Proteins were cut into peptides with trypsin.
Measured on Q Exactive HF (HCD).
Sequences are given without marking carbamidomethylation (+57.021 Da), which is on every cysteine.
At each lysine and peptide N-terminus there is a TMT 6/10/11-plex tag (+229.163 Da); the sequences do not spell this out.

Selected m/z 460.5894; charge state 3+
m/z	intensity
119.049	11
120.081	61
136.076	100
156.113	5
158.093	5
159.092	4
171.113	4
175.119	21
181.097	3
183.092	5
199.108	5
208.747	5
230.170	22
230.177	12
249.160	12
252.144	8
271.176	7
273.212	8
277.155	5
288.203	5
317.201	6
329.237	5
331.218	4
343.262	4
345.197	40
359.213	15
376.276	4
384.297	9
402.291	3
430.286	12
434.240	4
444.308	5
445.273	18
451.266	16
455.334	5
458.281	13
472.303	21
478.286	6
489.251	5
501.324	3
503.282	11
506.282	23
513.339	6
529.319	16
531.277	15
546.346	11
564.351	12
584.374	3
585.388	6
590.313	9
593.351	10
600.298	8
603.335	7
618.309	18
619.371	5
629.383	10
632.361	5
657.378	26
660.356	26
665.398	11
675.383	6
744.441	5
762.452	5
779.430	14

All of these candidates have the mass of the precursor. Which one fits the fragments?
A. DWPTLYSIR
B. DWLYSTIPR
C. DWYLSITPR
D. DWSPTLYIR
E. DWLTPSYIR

D; DWSPTLYIR. For the b and y ions, the match counts are 4 for A, 3 for B, 3 for C, 9 for D and 5 for E.

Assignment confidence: almost certain, 99%
Fragment matches:
Imm-Y	136.076
b1	345.197
cleaved tag	230.170
y1	175.119
b3	618.309
y3	451.266
b2	531.277
y4	564.351
y5	665.398
a2	503.282
a3	590.313
b3-H2O	600.298
y2-NH3	271.176
a1	317.201
y6-H2O	744.441
y2	288.203
y6	762.452
y1-NH3	158.093
Imm-W	159.092
y3-NH3	434.240